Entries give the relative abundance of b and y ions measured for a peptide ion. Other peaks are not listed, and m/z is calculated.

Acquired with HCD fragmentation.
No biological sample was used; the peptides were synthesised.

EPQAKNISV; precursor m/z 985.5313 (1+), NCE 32
mass=205.118;height=2 y2
mass=227.103;height=6 b2
mass=355.161;height=27 b3
mass=426.198;height=37 b4
mass=554.293;height=36 b5
mass=560.340;height=75 y5
mass=631.377;height=47 y6
mass=668.336;height=71 b6
mass=759.436;height=12 y7
mass=781.420;height=100 b7
mass=856.489;height=26 y8
mass=868.452;height=24 b8

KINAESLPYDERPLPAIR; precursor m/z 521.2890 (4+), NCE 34
mass=175.119;height=14 y1
mass=228.650;height=1 y4^2
mass=242.186;height=1 b2
mass=288.203;height=2 y2
mass=322.174;height=1 b6^2
mass=356.229;height=2 b3
mass=359.240;height=1 y3
mass=411.769;height=6 y7^2
mass=427.266;height=3 b4
mass=442.910;height=25 y11^3
mass=456.293;height=5 y4
mass=476.290;height=39 y8^2
mass=533.804;height=16 y9^2
mass=556.309;height=5 b5
mass=615.336;height=34 y10^2
mass=643.341;height=22 b6
mass=663.862;height=100 y11^2
mass=666.430;height=8 y6
mass=720.404;height=2 y12^2
mass=756.425;height=6 b7
mass=763.920;height=2 y13^2

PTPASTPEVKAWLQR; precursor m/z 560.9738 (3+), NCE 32
mass=175.119;height=5 y1
mass=199.108;height=30 b2
mass=303.178;height=1 y2
mass=367.198;height=1 b4
mass=401.240;height=5 y6^2
mass=416.262;height=5 y3
mass=450.774;height=8 y7^2
mass=515.296;height=1 y8^2
mass=563.822;height=41 y9^2
mass=602.341;height=16 y4
mass=614.346;height=10 y10^2
mass=657.862;height=28 y11^2
mass=673.378;height=28 y5
mass=693.380;height=33 y12^2
mass=741.907;height=100 y13^2
mass=792.431;height=9 y14^2
mass=801.473;height=16 y6
mass=900.541;height=5 y7
mass=1029.584;height=3 y8
mass=1126.637;height=46 y9
mass=1227.684;height=4 y10
mass=1314.716;height=6 y11

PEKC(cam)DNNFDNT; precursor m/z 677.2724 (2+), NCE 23
mass=120.066;height=6 y1
mass=227.103;height=29 b2
mass=234.108;height=48 y2
mass=349.135;height=15 y3
mass=355.198;height=13 b3
mass=429.674;height=3 b7^2
mass=496.204;height=15 y4
mass=503.208;height=10 b8^2
mass=515.228;height=8 b4
mass=560.722;height=100 b9^2
mass=610.247;height=6 y5
mass=617.743;height=95 b10^2
mass=628.746;height=3 y10^2
mass=630.255;height=33 b5
mass=724.290;height=12 y6
mass=744.298;height=16 b6
mass=858.341;height=25 b7
mass=999.347;height=5 y8
mass=1005.409;height=41 b8
mass=1120.436;height=59 b9
mass=1127.442;height=21 y9
mass=1234.479;height=4 b10
mass=1256.485;height=7 y10

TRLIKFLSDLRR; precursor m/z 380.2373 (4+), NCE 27
mass=166.114;height=1 y2^2
mass=175.119;height=7 y1
mass=222.656;height=100 y3^2
mass=258.156;height=6 b2
mass=280.169;height=1 y4^2
mass=302.843;height=1 y7^3
mass=323.685;height=9 y5^2
mass=345.542;height=1 y8^3
mass=371.240;height=18 b3
mass=380.227;height=50 y6^2
mass=436.789;height=2 b7^2
mass=444.304;height=1 y3
mass=448.610;height=1 b11^3
mass=453.761;height=58 y7^2
mass=472.965;height=1 y11^3
mass=480.305;height=1 b8^2
mass=484.324;height=23 b4
mass=517.809;height=12 y8^2
mass=537.819;height=19 b9^2
mass=612.419;height=14 b5
mass=646.363;height=2 y5
mass=759.488;height=2 b6

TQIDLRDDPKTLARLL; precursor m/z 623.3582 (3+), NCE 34
mass=132.102;height=4 y1
mass=230.114;height=28 b2
mass=245.186;height=2 y2
mass=343.198;height=1 b3
mass=401.287;height=2 y3
mass=407.779;height=14 y7^2
mass=456.305;height=60 y8^2
mass=458.225;height=1 b4
mass=472.324;height=15 y4
mass=585.408;height=23 y5
mass=642.333;height=1 b11^2
mass=649.383;height=4 y11^2
mass=686.456;height=100 y6
mass=698.875;height=1 b12^2
mass=705.925;height=30 y12^2
mass=727.410;height=2 b6
mass=763.438;height=18 y13^2
mass=814.551;height=18 y7
mass=819.981;height=32 y14^2
mass=842.437;height=4 b7
mass=884.010;height=2 y15^2
mass=911.604;height=19 y8
mass=957.464;height=100 b8
mass=1026.631;height=1 y9